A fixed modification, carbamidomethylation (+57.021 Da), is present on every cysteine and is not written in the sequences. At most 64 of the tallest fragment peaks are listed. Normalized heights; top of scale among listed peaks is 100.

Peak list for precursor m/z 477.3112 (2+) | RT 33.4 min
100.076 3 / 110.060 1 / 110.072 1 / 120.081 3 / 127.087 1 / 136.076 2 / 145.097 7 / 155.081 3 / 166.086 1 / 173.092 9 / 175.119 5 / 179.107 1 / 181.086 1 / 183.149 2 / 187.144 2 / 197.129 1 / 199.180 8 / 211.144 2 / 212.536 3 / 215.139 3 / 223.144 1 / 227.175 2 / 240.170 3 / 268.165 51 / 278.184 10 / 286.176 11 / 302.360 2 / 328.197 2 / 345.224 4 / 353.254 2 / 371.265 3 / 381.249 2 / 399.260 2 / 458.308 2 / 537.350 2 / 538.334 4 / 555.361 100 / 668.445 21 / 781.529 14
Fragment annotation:
175.119 y1+ +R
345.224 y3+ +GI
458.308 y4+ +I
555.361 y5+ +P
278.184 y5++
668.445 y6+ +I
781.529 y7+ +I
173.092 b2+ +AT
286.176 b3+ +I
399.260 b4+ +I
328.197 y3-NH3+
538.334 y5-NH3+
155.081 b2-H2O+
268.165 b3-H2O+
381.249 b4-H2O+
145.097 a2+
371.265 a4+
183.149 int. IP-CO
187.144 int. TI-CO
197.129 int. TI-H2O
199.180 int. II-CO
211.144 int. IP
215.139 int. TI
227.175 int. II
Suggested sequence: ATIIPIGIR, probability 99%
Elemental formula: C44H80N12O11
Mass error: +0.9 ppm
Share of listed intensity explained: 91%
Bond coverage: 6 of 8
Measured neutral mass: 952.608 Da
Order not fixed by the main ion series: A1-T2, G7-I8

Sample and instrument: The specimen is from Legionella pneumophila. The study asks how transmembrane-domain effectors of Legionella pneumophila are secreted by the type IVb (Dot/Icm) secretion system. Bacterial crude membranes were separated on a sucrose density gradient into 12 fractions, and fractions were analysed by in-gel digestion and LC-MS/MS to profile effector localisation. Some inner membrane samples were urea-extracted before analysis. Digestion of the proteins employed trypsin. The mass spectrometer used was Q Exactive, with HCD as the fragmentation method.